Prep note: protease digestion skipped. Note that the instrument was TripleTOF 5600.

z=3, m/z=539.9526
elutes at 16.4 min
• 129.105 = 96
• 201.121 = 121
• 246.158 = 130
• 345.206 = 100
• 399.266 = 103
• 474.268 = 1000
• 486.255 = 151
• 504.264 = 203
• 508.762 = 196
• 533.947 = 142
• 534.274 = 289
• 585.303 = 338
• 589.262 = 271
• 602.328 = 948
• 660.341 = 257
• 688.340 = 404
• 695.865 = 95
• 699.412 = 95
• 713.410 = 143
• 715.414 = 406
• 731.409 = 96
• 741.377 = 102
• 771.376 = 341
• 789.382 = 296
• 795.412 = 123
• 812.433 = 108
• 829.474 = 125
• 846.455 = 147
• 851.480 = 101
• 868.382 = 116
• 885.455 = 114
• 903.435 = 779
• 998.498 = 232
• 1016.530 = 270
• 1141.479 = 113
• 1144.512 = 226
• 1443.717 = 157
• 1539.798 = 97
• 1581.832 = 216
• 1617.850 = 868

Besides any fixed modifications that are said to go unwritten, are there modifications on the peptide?
None.

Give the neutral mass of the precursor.
In daltons, 1616.836, from (m/z − 1.00728) × 3.

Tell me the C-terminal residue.
It is arginine (R).

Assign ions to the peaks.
{"246.158": "y2", "474.268": "y4", "602.328": "y5", "715.414": "y6", "829.474": "y7", "486.255": "b4", "589.262": "b5", "688.340": "b6", "789.382": "b7", "903.435": "b8", "1016.530": "b9", "508.762": "b9^2", "1443.717": "b13", "585.303": "y5-NH3", "812.433": "y7-NH3", "771.376": "b7-H2O", "998.498": "b9-H2O", "660.341": "a6", "533.947": "precursor-H2O^3", "534.274": "precursor-NH3^3", "1617.850": "precursor", "201.121": "internal VT"}

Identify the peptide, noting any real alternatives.
KDLECVTNLQEVAR [0.99]

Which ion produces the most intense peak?
For m/z 474.268, the assignment is y4: the last 4 residues (EVAR), charge 1+.

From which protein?
Lysosomal protective protein (CTSA, P10619), residues 252 to 265.